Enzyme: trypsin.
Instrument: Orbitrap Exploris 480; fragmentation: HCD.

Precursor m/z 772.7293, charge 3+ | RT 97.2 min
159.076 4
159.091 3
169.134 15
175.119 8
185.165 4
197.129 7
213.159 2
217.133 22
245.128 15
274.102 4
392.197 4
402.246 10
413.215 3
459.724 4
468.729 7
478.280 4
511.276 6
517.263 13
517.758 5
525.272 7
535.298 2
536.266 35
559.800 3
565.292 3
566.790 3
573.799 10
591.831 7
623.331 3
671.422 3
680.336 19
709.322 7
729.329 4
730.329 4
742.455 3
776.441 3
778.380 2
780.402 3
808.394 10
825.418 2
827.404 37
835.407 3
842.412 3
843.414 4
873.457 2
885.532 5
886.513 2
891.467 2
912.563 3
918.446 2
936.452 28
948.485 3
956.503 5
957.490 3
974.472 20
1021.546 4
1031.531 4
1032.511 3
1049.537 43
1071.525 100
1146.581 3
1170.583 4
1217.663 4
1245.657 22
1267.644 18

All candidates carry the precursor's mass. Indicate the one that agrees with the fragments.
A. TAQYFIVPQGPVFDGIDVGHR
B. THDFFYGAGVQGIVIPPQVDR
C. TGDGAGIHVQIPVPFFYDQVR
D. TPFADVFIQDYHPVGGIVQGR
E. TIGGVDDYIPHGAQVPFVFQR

Answer: C
Matching the b and y ions to the spectrum gives 2 for A, 3 for B, 21 for C, 5 for D and 2 for E.

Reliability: 0.99
What each peak is:
175.119,y1 +R
402.246,y3 +QV
680.336,y5 +YD
827.404,y6 +F
974.472,y7 +F
1071.525,y8 +P
536.266,y8(2+)
1170.583,y9 +V
1267.644,y10 +P
159.076,b2 +TG
274.102,b3 +D
709.322,b8
808.394,b9 +V
936.452,b10 +Q
468.729,b10(2+)
1049.537,b11 +I
525.272,b11(2+)
1146.581,b12 +P
573.799,b12(2+)
1245.657,b13 +V
623.331,b13(2+)
918.446,b10-18
459.724,b10-18(2+)
1031.531,b11-18
1032.511,b11-17
780.402,a9
1021.546,a11
1217.663,a13
169.134,int. PV-28
197.129,int. PV
217.133,int. PF-28
245.128,int. PF
392.197,int. PFF
478.280,int. IHVQ